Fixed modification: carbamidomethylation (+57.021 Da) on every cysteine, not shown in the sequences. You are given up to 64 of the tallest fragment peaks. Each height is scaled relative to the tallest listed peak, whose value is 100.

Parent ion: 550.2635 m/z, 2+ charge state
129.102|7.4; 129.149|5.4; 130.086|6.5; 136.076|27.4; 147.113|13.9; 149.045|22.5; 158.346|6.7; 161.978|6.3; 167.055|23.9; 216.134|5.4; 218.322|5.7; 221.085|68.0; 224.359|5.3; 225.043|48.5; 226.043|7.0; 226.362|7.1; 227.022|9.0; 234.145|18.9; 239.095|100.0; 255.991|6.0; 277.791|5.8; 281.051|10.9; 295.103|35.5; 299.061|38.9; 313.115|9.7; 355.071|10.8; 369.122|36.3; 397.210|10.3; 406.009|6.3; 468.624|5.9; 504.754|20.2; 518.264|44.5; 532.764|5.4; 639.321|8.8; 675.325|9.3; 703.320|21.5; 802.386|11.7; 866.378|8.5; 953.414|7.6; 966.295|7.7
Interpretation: M[Oxidation]RGEGGVYSK
Est. probability: 0.90
Other contenders: none found
Molecular formula: C45H74N14O16S
Theoretical neutral mass: 1098.5128 Da
Error: -0.3 ppm
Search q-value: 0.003
Protein: Ribosomal protein S14, putative (EHI_012360, B1N2I3)
Location: 92-101
Order taken from the database: M1-V7
Fragment ions: [(129.102, "y1-H2O"), (130.086, "y1-NH3"), (136.076, "imm. Y"), (147.113, "y1"), (216.134, "y2-H2O"), (234.145, "y2"), (397.210, "y3"), (518.264, "p-CH4SO²⁺"), (639.321, "b7-CH4SO"), (675.325, "a7"), (703.320, "b7"), (802.386, "b8-CH4SO"), (866.378, "b8"), (953.414, "b9")]

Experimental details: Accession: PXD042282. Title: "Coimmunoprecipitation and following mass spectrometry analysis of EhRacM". Material from Entamoeba histolytica HM-1:IMSS was analysed. The sample: strain: HM-1:IMSS; material: trophozoites; genotype: HA-EhRacM overexpression; treatment: DSP crosslinking; medium: BIS medium; extract: anti-HA co-immunoprecipitation eluate. Digestion protease: trypsin. Analysis was carried out on Orbitrap Fusion Lumos.